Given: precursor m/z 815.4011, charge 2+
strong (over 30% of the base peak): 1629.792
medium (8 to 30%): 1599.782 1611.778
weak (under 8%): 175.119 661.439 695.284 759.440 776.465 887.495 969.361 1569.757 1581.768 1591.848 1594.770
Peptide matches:
  IGSFGPQEDLLFLR with a calcium ion in place of two protons (+37.947 Da) (unlocalised) [40%]
  anything else [60%]
Measured neutral mass: 1628.788 Da
Explained peaks: {"175.119": "y1", "661.439": "y5", "776.465": "y6", "969.361": "b9", "759.440": "y6-17", "1629.792": "prec"}

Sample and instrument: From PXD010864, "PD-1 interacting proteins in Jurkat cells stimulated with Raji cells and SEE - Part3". The sample was sourced from Homo sapiens. Recorded for this sample: strain: Jurkat T cells with Raji B cells; material: cell lysate; extract: Strep-Tactin affinity purification of PD-1 complexes. Proteolysis was carried out with trypsin. The data come from Orbitrap Fusion Lumos. Fragment m/z values are singly charged equivalents where a charge could be assigned, and as recorded otherwise.